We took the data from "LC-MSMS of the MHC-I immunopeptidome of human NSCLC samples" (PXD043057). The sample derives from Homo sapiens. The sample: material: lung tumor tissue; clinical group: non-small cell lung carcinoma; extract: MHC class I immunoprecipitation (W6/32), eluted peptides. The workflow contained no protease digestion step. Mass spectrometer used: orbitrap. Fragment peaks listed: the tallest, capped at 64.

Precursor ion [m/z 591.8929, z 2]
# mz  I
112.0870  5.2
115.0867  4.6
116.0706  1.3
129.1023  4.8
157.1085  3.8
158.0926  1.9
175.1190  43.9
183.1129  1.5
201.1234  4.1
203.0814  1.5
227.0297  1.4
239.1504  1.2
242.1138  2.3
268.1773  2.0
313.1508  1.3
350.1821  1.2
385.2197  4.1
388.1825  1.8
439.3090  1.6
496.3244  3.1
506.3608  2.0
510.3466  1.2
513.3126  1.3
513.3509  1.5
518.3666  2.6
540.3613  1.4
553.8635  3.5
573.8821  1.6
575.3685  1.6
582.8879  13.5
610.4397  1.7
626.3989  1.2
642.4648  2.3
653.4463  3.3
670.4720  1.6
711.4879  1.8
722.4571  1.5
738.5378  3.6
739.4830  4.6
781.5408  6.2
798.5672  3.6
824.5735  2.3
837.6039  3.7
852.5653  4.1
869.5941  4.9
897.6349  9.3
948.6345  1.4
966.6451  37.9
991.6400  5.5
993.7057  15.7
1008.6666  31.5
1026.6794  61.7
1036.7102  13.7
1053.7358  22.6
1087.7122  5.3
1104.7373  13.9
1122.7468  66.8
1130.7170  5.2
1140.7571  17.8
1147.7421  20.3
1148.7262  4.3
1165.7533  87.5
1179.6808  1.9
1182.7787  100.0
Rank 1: EVRKLIIRR, 0.65 / EVRKLILRR, 0.30
Assignments for the first candidate: imm(R-NH3) (112.0870), y1-H2O (157.1085), y1-NH3 (158.0926), y1 (175.1190), a2 (201.1234), b3 (385.2197), b8-NH3++ (496.3244), b4 (513.3126), y4-NH3 (540.3613), parent-H2O++ (582.8879), b5 (626.3989), y5-NH3 (653.4463), y5 (670.4720), a6 (711.4879), b6-NH3 (722.4571), b6 (739.4830), y6-NH3 (781.5408), y6 (798.5672), a7 (824.5735), b7 (852.5653), b8-NH3 (991.6400), b8 (1008.6666), y8-NH3 (1036.7102), y8 (1053.7358), parent (1182.7787)